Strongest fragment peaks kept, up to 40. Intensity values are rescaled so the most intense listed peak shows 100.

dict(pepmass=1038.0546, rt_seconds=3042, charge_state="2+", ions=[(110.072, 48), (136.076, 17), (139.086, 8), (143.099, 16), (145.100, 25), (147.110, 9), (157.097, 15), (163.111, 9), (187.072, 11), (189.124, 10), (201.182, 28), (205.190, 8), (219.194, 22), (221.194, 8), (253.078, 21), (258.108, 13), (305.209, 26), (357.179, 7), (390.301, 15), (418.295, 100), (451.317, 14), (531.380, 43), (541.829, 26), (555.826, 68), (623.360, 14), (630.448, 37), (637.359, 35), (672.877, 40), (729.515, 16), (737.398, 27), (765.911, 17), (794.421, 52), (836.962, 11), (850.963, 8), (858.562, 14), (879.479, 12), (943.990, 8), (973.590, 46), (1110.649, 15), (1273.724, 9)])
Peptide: (+304.21)-IIVVEDHYAEGGIGEAV, confident
Chemical formula: C86[13C]7H147N22[15N]O30 | Calculated monoisotopic mass: 2074.0889 Da | Backbone bonds with an ion: 15 of 16 | Protein's organism: Penaeus vannamei | Measured neutral mass: 2074.095 Da | Order not shown by the fragments: A16-V17
Annotation: y2 189.124; b1 418.295; b2 531.380; b3 630.448; b4 729.515; b5 858.562; b6 973.590; b7 1110.649; b8 1273.724; b8²⁺ 637.359; b9²⁺ 672.877; b10²⁺ 737.398; b11²⁺ 765.911; b12²⁺ 794.421; b13²⁺ 850.963; b14²⁺ 879.479; b15²⁺ 943.990; y4-H2O 357.179; a1 390.301; int(EG) 187.072; int(AEG) 258.108; immonium H 110.072; immonium Y 136.076

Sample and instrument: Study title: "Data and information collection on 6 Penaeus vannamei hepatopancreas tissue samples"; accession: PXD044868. Biological source: Penaeus vannamei. The sample: material: hepatopancreas; treatment: white spot syndrome virus infection; time: 12 h post infection. The digesting enzyme was trypsin. The instrument in this experiment was Q Exactive HF.